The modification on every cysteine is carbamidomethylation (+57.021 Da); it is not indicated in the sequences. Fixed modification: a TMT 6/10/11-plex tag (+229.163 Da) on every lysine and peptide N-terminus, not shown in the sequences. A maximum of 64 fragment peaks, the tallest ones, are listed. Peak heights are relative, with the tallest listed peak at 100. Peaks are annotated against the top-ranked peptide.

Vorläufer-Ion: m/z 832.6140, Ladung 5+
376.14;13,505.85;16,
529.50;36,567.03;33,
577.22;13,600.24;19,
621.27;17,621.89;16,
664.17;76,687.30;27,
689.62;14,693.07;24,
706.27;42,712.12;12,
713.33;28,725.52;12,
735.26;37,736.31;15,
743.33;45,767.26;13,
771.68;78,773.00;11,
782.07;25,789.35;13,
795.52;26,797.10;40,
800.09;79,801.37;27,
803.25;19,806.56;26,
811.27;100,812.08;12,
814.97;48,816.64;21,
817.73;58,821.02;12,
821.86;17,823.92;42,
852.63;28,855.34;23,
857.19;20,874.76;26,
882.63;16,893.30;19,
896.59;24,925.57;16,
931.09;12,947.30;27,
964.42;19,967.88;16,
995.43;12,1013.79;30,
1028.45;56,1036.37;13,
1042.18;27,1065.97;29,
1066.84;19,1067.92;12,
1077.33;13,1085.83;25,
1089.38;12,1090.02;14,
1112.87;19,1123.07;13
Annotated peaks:
mz,ion
664.17,y(6)
1028.45,b(27)^3+
735.26,y(7)
1013.79,y(20)^2+
1042.18,y(21)^2+
1085.83,y(22)^2+
893.30,y(9)
964.42,y(10)
736.31,y(7) isotope
1077.33,y(11)
577.22,y(5)
995.43,b(16)^2+
What it could be:
  LQGHEGPVCAVHAIYQSGPSEGEQHALIASAASDSTVR - fairly high, 90%
Molecular formula: C174[13C]4H281N52[15N]O60S
Explained intensity: 20%
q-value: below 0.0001

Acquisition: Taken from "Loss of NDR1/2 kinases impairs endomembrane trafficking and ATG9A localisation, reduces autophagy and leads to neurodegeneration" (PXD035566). This one is from Mus musculus. Sample details: strain: C57BL/6J background; material: hippocampus; time: postnatal day 20; extract: total proteome (phospho-enrichment flow-through), high-pH reversed-phase fraction; tmt mix: 5 control and 5 Ndr1/2 double knockout hippocampi; fraction: high-pH fraction 4. Proteolysis was carried out with trypsin. The instrument in this experiment was Orbitrap Eclipse; ions were fragmented by CID. Expect fragment mass errors of up to 0.5 m/z.